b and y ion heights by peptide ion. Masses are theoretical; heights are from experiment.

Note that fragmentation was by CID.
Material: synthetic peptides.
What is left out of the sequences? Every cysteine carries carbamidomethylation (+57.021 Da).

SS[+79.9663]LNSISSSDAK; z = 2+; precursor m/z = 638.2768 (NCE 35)
[218.150]=0.050 <y2>
[255.038]=0.010 <b2>
[333.177]=0.060 <y3>
[368.122]=0.170 <b3>
[420.209]=0.110 <y4>
[454.720]=0.010 <y9++>
[482.165]=0.130 <b4>
[507.241]=0.210 <y5>
[511.262]=0.070 <y10++>
[569.197]=0.120 <b5>
[594.273]=1.000 <y6>
[682.281]=0.140 <b6>
[707.357]=0.250 <y7>
[769.313]=0.020 <b7>
[794.389]=0.390 <y8>
[856.345]=0.020 <b8>
[908.432]=0.520 <y9>
[943.377]=0.010 <b9>
[1021.516]=0.040 <y10>
[1058.404]=0.050 <b10>
[1129.441]=0.030 <b11>

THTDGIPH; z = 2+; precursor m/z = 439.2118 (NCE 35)
[156.077]=0.150 <y1>
[239.114]=0.820 <b2>
[253.130]=0.700 <y2>
[340.162]=0.120 <b3>
[361.677]=0.030 <b7++>
[366.214]=0.020 <y3>
[388.688]=0.230 <y7++>
[423.235]=0.150 <y4>
[455.188]=0.100 <b4>
[538.262]=0.130 <y5>
[625.294]=0.500 <b6>
[639.310]=1.000 <y6>
[722.347]=0.110 <b7>

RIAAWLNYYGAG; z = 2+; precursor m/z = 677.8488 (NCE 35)
[204.098]=0.020 <y3>
[341.230]=0.030 <b3>
[367.161]=0.100 <y4>
[412.267]=0.050 <b4>
[413.240]=0.030 <b7++>
[494.772]=0.070 <b8++>
[530.225]=0.080 <y5>
[576.303]=0.170 <b9++>
[598.346]=0.150 <b5>
[604.814]=0.580 <b10++>
[640.333]=1.000 <b11++>
[644.267]=0.100 <y6>
[711.430]=0.150 <b6>
[757.352]=0.110 <y7>
[825.473]=0.120 <b7>
[943.431]=0.050 <y8>
[988.536]=0.270 <b8>
[1014.468]=0.040 <y9>
[1085.505]=0.010 <y10>
[1151.600]=0.230 <b9>
[1208.621]=0.080 <b10>

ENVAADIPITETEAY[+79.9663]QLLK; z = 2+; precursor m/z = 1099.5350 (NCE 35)
[343.161]=0.010 <b3>
[485.235]=0.020 <b5>
[501.340]=0.010 <y4>
[600.262]=0.030 <b6>
[694.839]=0.040 <y11++>
[713.346]=0.140 <b7>
[743.365]=0.030 <y12++>
[744.369]=0.020 <y5>
[815.406]=0.030 <y6>
[892.940]=0.010 <y15++>
[923.483]=0.040 <b9>
[928.458]=0.030 <y16++>
[944.449]=0.010 <y7>
[977.992]=0.030 <y17++>
[1024.531]=0.030 <b10>
[1045.497]=0.080 <y8>
[1153.573]=0.010 <b11>
[1174.539]=0.030 <y9>
[1254.621]=0.010 <b12>
[1275.587]=0.130 <y10>
[1383.664]=0.020 <b13>
[1388.671]=0.020 <y11>
[1485.724]=1.000 <y12>
[1598.808]=0.070 <y13>
[1697.731]=0.020 <b15>
[1713.835]=0.050 <y14>
[1784.872]=0.040 <y15>
[1855.909]=0.020 <y16>
[1954.977]=0.030 <y17>

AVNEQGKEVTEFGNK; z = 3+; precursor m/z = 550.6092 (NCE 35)
[171.113]=0.050 <b2>
[233.126]=0.010 <y4++>
[261.156]=0.040 <y2>
[318.177]=0.040 <y3>
[348.172]=0.030 <y6++>
[364.190]=0.010 <b7++>
[397.706]=0.030 <y7++>
[414.198]=0.010 <b4>
[428.712]=0.080 <b8++>
[462.227]=0.020 <y8++>
[465.246]=0.130 <y4>
[478.246]=0.130 <b9++>
[526.275]=0.010 <y9++>
[528.770]=0.130 <b10++>
[542.257]=0.070 <b5>
[593.291]=0.050 <b11++>
[594.288]=0.130 <y5>
[599.278]=0.010 <b6>
[666.825]=0.050 <b12++>
[683.336]=0.030 <y12++>
[695.336]=0.310 <y6>
[727.373]=0.030 <b7>
[740.357]=1.000 <y13++>
[752.357]=0.020 <b14++>
[789.892]=0.030 <y14++>
[794.404]=0.050 <y7>
[856.416]=0.050 <b8>
[923.447]=0.020 <y8>
[955.484]=0.030 <b9>

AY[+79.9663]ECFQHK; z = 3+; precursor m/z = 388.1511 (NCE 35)
[142.589]=0.020 <y2++>
[147.113]=0.110 <y1>
[280.153]=0.060 <y4++>
[284.172]=0.080 <y2>
[315.074]=0.220 <b2>
[360.168]=0.300 <y5++>
[412.230]=0.090 <y3>
[424.690]=0.240 <y6++>
[444.117]=0.160 <b3>
[508.670]=0.160 <b7++>
[546.204]=1.000 <y7++>
[559.299]=0.070 <y4>
[604.147]=0.200 <b4>
[719.329]=0.030 <y5>
[751.216]=0.020 <b5>
[879.274]=0.030 <b6>

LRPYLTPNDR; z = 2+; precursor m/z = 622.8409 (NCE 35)
[175.119]=0.020 <y1>
[270.192]=0.190 <b2>
[488.248]=0.080 <y8++>
[501.242]=0.090 <y4>
[530.309]=0.030 <b4>
[535.785]=0.010 <b9++>
[566.299]=0.040 <y9++>
[602.289]=0.100 <y5>
[643.393]=0.060 <b5>
[715.373]=0.100 <y6>
[744.440]=0.130 <b6>
[878.437]=0.040 <y7>
[955.536]=0.030 <b8>
[975.489]=1.000 <y8>
[1070.563]=0.420 <b9>

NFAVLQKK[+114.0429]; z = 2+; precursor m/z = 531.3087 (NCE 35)
[261.156]=0.220 <y1>
[262.119]=0.260 <b2>
[315.700]=0.080 <y4++>
[333.156]=0.640 <b3>
[365.235]=0.030 <y5++>
[389.251]=0.270 <y2>
[400.753]=0.140 <y6++>
[401.235]=0.100 <b7++>
[432.224]=0.280 <b4>
[474.287]=1.000 <y7++>
[517.309]=0.460 <y3>
[545.308]=0.080 <b5>
[630.393]=0.760 <y4>
[673.367]=0.060 <b6>
[729.462]=0.590 <y5>
[800.499]=0.840 <y6>
[801.462]=0.280 <b7>
[947.567]=0.050 <y7>

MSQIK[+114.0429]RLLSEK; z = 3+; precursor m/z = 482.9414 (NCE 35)
[219.080]=0.040 <b2>
[347.138]=0.020 <b3>
[363.187]=0.040 <y3>
[373.232]=0.060 <y6++>
[429.734]=0.020 <b6++>
[460.222]=0.030 <b4>
[494.301]=0.080 <y7++>
[542.818]=0.040 <b8++>
[550.843]=0.230 <y8++>
[586.334]=0.350 <b9++>
[589.356]=0.010 <y5>
[614.872]=0.450 <y9++>
[650.856]=0.060 <b10++>
[658.388]=1.000 <y10++>